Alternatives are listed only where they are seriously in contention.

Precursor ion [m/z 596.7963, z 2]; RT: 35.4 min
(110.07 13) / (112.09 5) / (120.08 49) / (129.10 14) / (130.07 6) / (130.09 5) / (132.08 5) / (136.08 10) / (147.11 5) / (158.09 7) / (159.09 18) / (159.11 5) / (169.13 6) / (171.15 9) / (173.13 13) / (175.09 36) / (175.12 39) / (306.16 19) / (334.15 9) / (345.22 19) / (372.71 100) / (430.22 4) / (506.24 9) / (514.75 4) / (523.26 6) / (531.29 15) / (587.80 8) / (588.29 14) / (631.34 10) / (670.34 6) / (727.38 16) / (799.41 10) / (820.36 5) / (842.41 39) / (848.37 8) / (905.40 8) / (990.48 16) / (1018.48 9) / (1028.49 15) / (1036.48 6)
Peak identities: 112.09 [Imm-R-17]; 120.08 [Imm-F]; 158.09 [y1-17]; 159.09 [Imm-W]; 175.12 [y1]; 306.16 [a2]; 334.15 [b2]; 345.22 [y3]; 372.71 [y7^2]; 430.22 [y8^2]; 514.75 [y9-17^2]; 523.26 [y9^2]; 531.29 [y5]; 587.80 [precursor-18^2]; 588.29 [precursor-17^2]; 727.38 [y7-17]; 842.41 [y8-17]; 848.37 [b7]; 905.40 [b8]; 990.48 [a9]; 1018.48 [b9]; 1028.49 [y9-17]
Assignment: FWDGRGEGLR
Match confidence: 0.99
PTMs: none | Error: -0.4 ppm | Backbone bonds with an ion: 7 of 9 | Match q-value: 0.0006 | Protein: Inter-alpha-trypsin inhibitor heavy chain H4 (ITIH4, Q14624) | Termini: one end was not made by the enzyme

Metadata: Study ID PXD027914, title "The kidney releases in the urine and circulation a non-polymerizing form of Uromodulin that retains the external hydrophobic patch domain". The sample originates from Homo sapiens. Sample conditions: material: urine; method: Orbitrap Exploris 480, FAIMS 3 compensation voltages, 180 min gradient. Cleavage enzyme: trypsin. Fragmentation technique: HCD.